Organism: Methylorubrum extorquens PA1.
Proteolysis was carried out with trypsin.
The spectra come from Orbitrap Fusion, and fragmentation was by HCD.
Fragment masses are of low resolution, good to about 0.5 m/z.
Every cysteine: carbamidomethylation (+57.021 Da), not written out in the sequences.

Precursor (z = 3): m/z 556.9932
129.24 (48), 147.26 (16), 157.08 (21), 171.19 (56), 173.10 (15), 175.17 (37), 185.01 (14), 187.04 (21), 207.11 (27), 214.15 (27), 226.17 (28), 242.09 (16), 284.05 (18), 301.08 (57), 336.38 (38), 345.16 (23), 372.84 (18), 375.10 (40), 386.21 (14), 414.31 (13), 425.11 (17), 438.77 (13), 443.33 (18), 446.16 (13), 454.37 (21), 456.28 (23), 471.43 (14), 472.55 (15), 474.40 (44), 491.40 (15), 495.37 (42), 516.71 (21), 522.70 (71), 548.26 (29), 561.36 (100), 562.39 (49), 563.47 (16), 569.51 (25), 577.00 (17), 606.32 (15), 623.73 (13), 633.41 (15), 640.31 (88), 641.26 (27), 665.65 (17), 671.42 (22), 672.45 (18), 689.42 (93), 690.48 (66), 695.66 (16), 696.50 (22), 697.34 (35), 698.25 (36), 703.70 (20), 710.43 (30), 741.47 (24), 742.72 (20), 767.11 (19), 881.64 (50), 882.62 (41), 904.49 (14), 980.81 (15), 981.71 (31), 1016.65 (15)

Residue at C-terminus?
Arginine (R).

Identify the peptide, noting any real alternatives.
1. ALKPITAADVQSVTVR, probability 99%

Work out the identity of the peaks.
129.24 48 unknown
147.26 16 unknown
157.08 21 unknown
171.19 56 unknown
173.10 15 unknown
175.17 37 y1
185.01 14 b2
187.04 21 unknown
207.11 27 unknown
214.15 27 unknown
226.17 28 unknown
242.09 16 unknown
284.05 18 unknown
301.08 57 unknown
336.38 38 unknown
345.16 23 unknown
372.84 18 unknown
375.10 40 unknown
386.21 14 unknown
414.31 13 unknown
425.11 17 unknown
438.77 13 unknown
443.33 18 unknown
446.16 13 unknown
454.37 21 unknown
456.28 23 y4-H2O
471.43 14 unknown
472.55 15 unknown
474.40 44 y4
491.40 15 unknown
495.37 42 unknown
516.71 21 unknown
522.70 71 unknown
548.26 29 unknown
561.36 100 y5
562.39 49 y5+i
563.47 16 unknown
569.51 25 unknown
577.00 17 unknown
606.32 15 unknown
623.73 13 unknown
633.41 15 unknown
640.31 88 unknown
641.26 27 unknown
665.65 17 unknown
671.42 22 y6-H2O
672.45 18 unknown
689.42 93 y6
690.48 66 unknown
695.66 16 unknown
696.50 22 unknown
697.34 35 unknown
698.25 36 b14(2+)
703.70 20 unknown
710.43 30 unknown
741.47 24 unknown
742.72 20 unknown
767.11 19 unknown
881.64 50 b9
882.62 41 unknown
904.49 14 unknown
980.81 15 unknown
981.71 31 unknown
1016.65 15 unknown